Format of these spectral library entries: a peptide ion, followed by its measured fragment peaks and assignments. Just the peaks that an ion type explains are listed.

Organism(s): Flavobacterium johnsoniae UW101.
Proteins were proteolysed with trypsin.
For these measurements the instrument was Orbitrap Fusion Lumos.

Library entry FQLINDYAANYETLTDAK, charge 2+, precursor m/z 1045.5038
199.18 6 internal-LI-CO
218.15 6 y2
227.17 5 internal-LI
230.08 4 internal-ND
248.14 4 a2
259.11 15 b2-NH3
276.13 100 b2
278.11 4 internal-NY
333.18 7 y3
389.22 31 b3
434.22 14 y4
464.18 6 internal-NDYA
547.30 9 y5
648.35 14 y6
759.38 3 y7-H2O
777.39 8 y7
940.46 10 y8
1054.49 9 y9
1125.53 11 y10
1196.57 9 y11
1588.70 8 y14
Conf.: 0.99

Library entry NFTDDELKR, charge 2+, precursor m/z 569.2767
120.08 24 immonium F
175.12 16 y1
217.08 2 internal-TD
221.13 3 internal-FT-CO
234.12 66 a2
245.08 1 internal-DE
245.09 4 b2-NH3
249.12 2 internal-FT
262.12 13 b2
286.19 2 y2-NH3
303.21 4 y2
330.69 2 y5 2+
332.11 2 internal-TDD
345.15 1 b3-H2O
346.14 3 b3-NH3
360.10 1 internal-DDE
363.16 2 b3
388.20 2 y6 2+
416.30 8 y3
429.72 5 y7-H2O 2+
438.72 8 y7 2+
461.15 1 internal-TDDE
503.25 3 y8-H2O 2+
512.26 8 y8 2+
527.33 2 y4-H2O
545.34 15 y4
560.27 2 precursor-H2O 2+
560.77 5 precursor-NH3 2+
642.35 2 y5-H2O
643.34 2 y5-NH3
660.36 23 y5
757.38 6 y6-H2O
775.39 39 y6
858.43 6 y7-H2O
876.44 100 y7
1023.50 5 y8
Conf.: 0.99

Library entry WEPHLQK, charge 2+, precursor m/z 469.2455
110.07 3 immonium H
129.10 13 y1-H2O
130.09 7 y1-NH3
147.11 10 y1
159.09 39 immonium W
207.12 4 internal-PH-CO
223.15 2 internal-HL-CO
235.12 53 internal-PH
242.15 6 internal-LQ
251.15 7 internal-HL
257.16 5 y2-H2O
258.14 7 y2-NH3
263.16 2 y4 2+
275.17 8 y2
288.13 23 a2
311.69 14 y5 2+
316.13 15 b2
348.20 17 internal-PHL
379.21 4 internal-HLQ
388.25 29 y3
460.73 11 precursor-NH3 2+
476.26 16 internal-PHLQ
507.30 2 y4-H2O
525.31 21 y4
622.36 100 y5
663.32 3 b5
733.40 8 y6-H2O
751.41 6 y6
774.35 3 b6-NH3
Conf.: 0.99

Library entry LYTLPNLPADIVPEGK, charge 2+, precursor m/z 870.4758
186.12 3 y2-H2O
187.14 8 internal-TL-CO
197.13 2 internal-VP
199.11 4 internal-PE-CO
204.13 20 y2
212.10 40 internal-PN
215.14 4 internal-TL
227.10 6 internal-PE
247.11 11 internal-YT-H2O
249.16 45 a2
265.12 8 internal-YT
277.15 57 b2
284.12 23 internal-PAD
315.17 6 y3-H2O
325.19 38 internal-LPN
333.18 6 y3
360.19 71 b3-H2O
378.20 44 b3
383.19 2 internal-VPEG
397.21 33 internal-LPAD
412.22 7 y4-H2O
430.23 100 y4
438.27 4 internal-LPNL
463.25 3 y9 2+
473.27 5 b4-H2O
493.27 5 internal-PNLPA
496.27 23 internal-PADIV
511.29 2 y5-H2O
529.30 16 y5
608.30 18 internal-PNLPAD
625.34 4 y12 2+
642.38 8 y6
684.37 3 b6-H2O
757.41 5 y7
828.44 3 y8
925.49 42 y9
1038.58 5 y10
1152.62 4 y11
1232.65 2 y12-NH3
1249.67 32 y12
Conf.: 0.99

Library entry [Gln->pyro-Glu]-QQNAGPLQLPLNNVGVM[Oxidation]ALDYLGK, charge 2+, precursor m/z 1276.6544
183.15 33 internal-PL-CO
204.13 35 y2
211.14 13 internal-PL
226.12 7 internal-AGP
242.15 7 internal-LQ
268.16 16 internal-GPL
317.22 21 y3
325.19 12 internal-PLN
339.20 98 internal-PLQ
354.14 50 b3
396.22 43 internal-GPLQ
397.18 12 a4
425.18 81 b4
439.23 11 internal-PLNN
447.19 10 internal-M[Oxidation]ALD
452.28 16 internal-PLQL
465.17 26 b5-NH3
480.28 22 y4
482.20 100 b5
538.30 29 internal-PLNNV
562.22 11 b6-NH3
579.25 19 b6
595.31 27 y5
664.34 15 a7
675.31 10 b7-NH3
692.33 20 b7
708.39 11 y6
779.43 17 y7
862.46 20 y8-CH4SO
916.45 9 b9-NH3
926.46 11 y8
933.47 29 b9
1018.55 22 y10-CH4SO
1082.55 25 y10
1231.66 8 y12-CH4SO
1295.66 9 y12
1555.84 28 y15-CH4SO
1619.84 21 y15
1620.84 32 y15 isotope
Conf.: 0.99

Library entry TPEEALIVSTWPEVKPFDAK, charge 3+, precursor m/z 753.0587
159.09 100 immonium W
171.11 9 a2
185.16 5 internal-IV-CO
199.11 23 b2
213.16 5 internal-IV
218.15 29 y2
227.10 47 internal-PE
227.17 4 internal-LI
228.17 7 internal-VK
245.13 5 internal-PF
259.09 4 internal-EE
260.14 5 internal-TW-CO
288.13 6 internal-TW
298.21 5 internal-ALI
310.14 6 b3-H2O
312.12 4 internal-EEA-H2O
314.17 6 internal-EAL
326.17 23 internal-PEV
328.15 6 b3
330.13 8 internal-EEA
333.18 9 y3
356.14 21 internal-PEE
360.15 21 internal-PFD
427.18 22 internal-PEEA
431.19 15 internal-PFDA
454.26 12 internal-PEVK
457.19 12 b4
480.25 5 y4
488.25 10 internal-KPFD
510.22 8 b5-H2O
515.78 19 y9 2+
528.23 24 b5
540.26 16 internal-PEEAL
559.28 14 y5-H2O
577.30 81 y5
613.32 15 a6
623.30 16 b6-H2O
641.31 41 b6
653.35 14 internal-PEEALI
705.39 18 y6
736.38 8 b7-H2O
804.46 19 y7
853.46 10 b8
922.48 6 b9-H2O
933.50 10 y8
1012.54 6 y9-H2O
1030.55 84 y9
1216.62 4 y10
1404.70 7 y12
Conf.: 0.99